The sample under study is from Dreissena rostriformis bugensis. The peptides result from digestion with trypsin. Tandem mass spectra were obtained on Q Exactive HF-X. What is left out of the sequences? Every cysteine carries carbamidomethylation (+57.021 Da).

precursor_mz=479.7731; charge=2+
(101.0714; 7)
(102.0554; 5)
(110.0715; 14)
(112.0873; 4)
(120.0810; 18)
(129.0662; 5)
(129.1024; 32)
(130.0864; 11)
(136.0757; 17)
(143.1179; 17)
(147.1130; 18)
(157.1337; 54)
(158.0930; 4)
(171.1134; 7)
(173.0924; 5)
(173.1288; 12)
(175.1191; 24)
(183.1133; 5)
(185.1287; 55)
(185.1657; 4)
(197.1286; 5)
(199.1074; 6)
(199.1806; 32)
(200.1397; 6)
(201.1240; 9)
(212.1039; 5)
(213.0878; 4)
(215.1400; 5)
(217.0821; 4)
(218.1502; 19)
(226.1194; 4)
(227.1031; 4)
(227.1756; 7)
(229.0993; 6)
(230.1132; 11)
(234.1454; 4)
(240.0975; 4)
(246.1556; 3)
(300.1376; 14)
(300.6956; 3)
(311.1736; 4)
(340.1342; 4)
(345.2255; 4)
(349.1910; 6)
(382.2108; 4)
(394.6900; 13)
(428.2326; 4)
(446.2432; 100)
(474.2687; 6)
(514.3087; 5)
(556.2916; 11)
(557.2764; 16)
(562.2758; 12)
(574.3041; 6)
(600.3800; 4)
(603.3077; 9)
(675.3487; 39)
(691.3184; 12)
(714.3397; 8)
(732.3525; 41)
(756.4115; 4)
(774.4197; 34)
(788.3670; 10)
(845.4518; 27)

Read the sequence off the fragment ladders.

Precursor: m/z 479.7731; charge: 2+; neutral mass: 957.532 Da.

Series: y; read from: C-terminus; start: water plus a proton (19.018):
y1 147.1130: +128.0952 = K
y2 218.1502: +71.0372 = A
y3 349.1910: +131.0408 = M
y4 446.2432: +97.0522 = P
y5 574.3041: +128.0609 = Q
y6 675.3487: +101.0446 = T
y7 774.4197: +99.0710 = V
y8 845.4518: +71.0321 = A
Final y -> MH+: 113.09 = L/I

The spectrum matches LAVTQPMAK, whose calculated mass is 957.532 Da. Note that the steps do not separate L from I.

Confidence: high, 99%
Matched peaks:
147.1130: y1
218.1502: y2
349.1910: y3
446.2432: y4
574.3041: y5
675.3487: y6
774.4197: y7
845.4518: y8
185.1287: b2
129.1024: y1-H2O
130.0864: y1-NH3
200.1397: y2-H2O
201.1240: y2-NH3
428.2326: y4-H2O
557.2764: y5-NH3
756.4115: y7-H2O
157.1337: a2
143.1179: int(AV-CO)
171.1134: int(AV)
212.1039: int(TQ-H2O)
226.1194: int(QP)
229.0993: int(PM)
230.1132: int(TQ)
300.1376: int(PMA)
101.0714: Q immonium